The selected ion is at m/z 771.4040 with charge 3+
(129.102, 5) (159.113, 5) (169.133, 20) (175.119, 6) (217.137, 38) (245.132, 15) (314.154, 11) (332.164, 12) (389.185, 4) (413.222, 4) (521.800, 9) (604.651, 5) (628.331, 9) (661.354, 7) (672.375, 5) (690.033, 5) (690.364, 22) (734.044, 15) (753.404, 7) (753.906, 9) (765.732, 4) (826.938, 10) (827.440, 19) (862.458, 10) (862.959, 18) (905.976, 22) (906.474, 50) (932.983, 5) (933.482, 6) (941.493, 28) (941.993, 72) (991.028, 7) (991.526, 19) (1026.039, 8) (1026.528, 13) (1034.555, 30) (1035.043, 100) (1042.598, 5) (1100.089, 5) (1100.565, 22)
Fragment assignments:
  175.12 y1 +R
  1042.60 y8
  521.80 y8^2
  753.40 y12^2
  826.94 y13^2 +F
  862.46 y14^2 +A
  905.98 y15^2 +S
  941.49 y16^2 +A
  991.03 y17^2 +V
  690.03 y18^3 +S
  245.13 b2 +IM
  332.16 b3 +S
  932.98 y16-17^2
  1026.04 y18-17^2
  314.15 b3-18
  413.22 b4-18
  217.14 a2
  765.73 precursor-17^3
  389.19 MSVA internal
  753.91 y12^2 M+1
  827.44 y13^2 M+1
  862.96 y14^2 M+1
  933.48 y16-17^2 M+1
Assignment: IMSVASAFYKGDKNRPMLQR
Confidence in the match: highly likely
Formula: C101H166N30O28S2
Error: -1.2 ppm
Bonds covered: 9 of 19
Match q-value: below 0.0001
Protein's organism: Akkermansia muciniphila
Residues the ladder does not order: I1-M2, Y9-D12, K13-Q19

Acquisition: Taxonomy: Akkermansia muciniphila ATCC BAA-835. Sample details: strain: MucT (ATCC BAA-835); material: cells; medium: basal medium; treatment: vehicle control; time: 21 h. The digesting enzyme was trypsin. The peptide ions were fragmented by HCD; the mass spectrometer was Orbitrap Exploris 480.